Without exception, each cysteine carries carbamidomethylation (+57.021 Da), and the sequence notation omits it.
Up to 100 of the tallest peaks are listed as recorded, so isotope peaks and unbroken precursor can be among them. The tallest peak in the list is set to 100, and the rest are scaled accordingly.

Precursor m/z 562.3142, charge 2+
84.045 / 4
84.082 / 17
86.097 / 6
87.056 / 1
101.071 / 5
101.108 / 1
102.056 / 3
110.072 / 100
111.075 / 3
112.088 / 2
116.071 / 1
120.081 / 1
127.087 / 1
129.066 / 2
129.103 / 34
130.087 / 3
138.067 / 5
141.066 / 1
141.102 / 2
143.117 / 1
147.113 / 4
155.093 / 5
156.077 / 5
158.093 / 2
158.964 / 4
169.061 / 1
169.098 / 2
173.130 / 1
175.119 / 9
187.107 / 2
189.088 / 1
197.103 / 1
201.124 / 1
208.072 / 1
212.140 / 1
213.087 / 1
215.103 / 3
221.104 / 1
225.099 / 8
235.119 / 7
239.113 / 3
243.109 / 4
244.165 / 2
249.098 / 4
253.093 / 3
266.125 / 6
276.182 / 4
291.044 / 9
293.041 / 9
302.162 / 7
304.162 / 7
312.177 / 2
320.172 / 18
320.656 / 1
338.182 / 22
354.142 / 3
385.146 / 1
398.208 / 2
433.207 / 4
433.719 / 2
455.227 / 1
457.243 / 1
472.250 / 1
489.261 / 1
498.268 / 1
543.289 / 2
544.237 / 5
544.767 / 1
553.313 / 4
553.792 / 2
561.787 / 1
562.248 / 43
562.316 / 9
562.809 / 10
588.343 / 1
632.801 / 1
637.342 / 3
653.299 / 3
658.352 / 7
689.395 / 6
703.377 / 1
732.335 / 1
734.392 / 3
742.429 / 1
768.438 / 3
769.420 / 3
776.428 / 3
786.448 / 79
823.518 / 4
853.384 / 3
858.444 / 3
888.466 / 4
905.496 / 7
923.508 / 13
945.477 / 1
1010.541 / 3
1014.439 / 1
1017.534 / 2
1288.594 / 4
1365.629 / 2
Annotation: 147.113 (y1 +K), 244.165 (y2 +P), 588.343 (y5 +TSR), 689.395 (y6 +T), 786.448 (y7 +P), 923.508 (y8 +H), 1010.541 (y9 +S), 201.124 (b2 +LS), 338.182 (b3 +H), 489.261 (b9++), 129.103 (y1-H2O), 130.087 (y1-NH3), 768.438 (y7-H2O), 769.420 (y7-NH3), 905.496 (y8-H2O), 320.172 (b3-H2O), 173.130 (a2), 553.313 (parent-H2O++), 562.316 (parent++), 189.088 (internal TS), 197.103 (internal SH-CO), 225.099 (internal SH), 235.119 (internal HP), 543.289 (internal PTTSR), 84.082 (imm. K-NH3), 86.097 (imm. L/I), 101.108 (imm. K), 110.072 (imm. H), 112.088 (imm. R-NH3), 111.075 (imm. H iso1)
Ranked matches: {"LSHPTTSRPK": "very high"}
Modifications: none
Formula: C48H82N16O15
Calculated monoisotopic mass: 1122.6146 Da
Error: -0.6 ppm
Matched intensity: 59%
Bonds covered: 7 of 9
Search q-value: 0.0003
Protein match: SH3 domain-containing kinase-binding protein 1 (Sh3kbp1, Q8R550)
Organism: Mus musculus

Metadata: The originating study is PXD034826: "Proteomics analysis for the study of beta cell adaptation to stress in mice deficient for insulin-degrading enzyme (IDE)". Organism of origin: Mus musculus. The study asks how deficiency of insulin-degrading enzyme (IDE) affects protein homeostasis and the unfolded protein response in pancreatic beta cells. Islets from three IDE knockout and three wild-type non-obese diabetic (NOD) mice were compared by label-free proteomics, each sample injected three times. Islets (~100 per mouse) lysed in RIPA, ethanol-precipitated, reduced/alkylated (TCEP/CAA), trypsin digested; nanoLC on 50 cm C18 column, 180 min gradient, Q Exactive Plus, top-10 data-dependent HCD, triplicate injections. Recorded for this sample: strain: NOD; material: pancreatic islets. Enzyme used for proteolysis: trypsin. Charge deconvolution was applied to those fragments whose charge was readable.